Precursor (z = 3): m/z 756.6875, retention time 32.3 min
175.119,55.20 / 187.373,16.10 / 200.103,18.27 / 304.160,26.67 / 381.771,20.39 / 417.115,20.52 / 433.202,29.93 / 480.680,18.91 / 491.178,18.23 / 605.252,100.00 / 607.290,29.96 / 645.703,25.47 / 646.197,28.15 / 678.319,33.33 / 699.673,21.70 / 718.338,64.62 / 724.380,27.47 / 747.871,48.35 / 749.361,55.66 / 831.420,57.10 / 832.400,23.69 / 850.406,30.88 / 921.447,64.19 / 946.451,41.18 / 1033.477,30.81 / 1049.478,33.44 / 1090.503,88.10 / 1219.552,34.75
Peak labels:
175.119: y1
304.160: y2
433.202: y3
605.252: y5
718.338: y6
831.420: y7
946.451: y8
1033.477: y9
1090.503: y10
1219.552: y11
1049.478: y20^2
607.290: b5
678.319: b6
749.361: b7
850.406: b8
921.447: b9
832.400: b16^2
200.103: int. AQ
Top hit: R[Methyl]TSTM[Oxidation]AATAQEGSDLLGDEER (confidence 0.85)
PTMs: methylation on R1 and oxidation on M5
Elemental formula: C89H150N28O39S
Precursor mass error: +3.1 ppm

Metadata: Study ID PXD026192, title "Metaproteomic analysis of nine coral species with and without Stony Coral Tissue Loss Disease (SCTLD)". Recorded for this sample: organism: Pseudodiploria strigosa; material: coral nubbin (tissue with skeleton). Enzyme used for proteolysis: trypsin. Acquisition instrument: Orbitrap Fusion Lumos.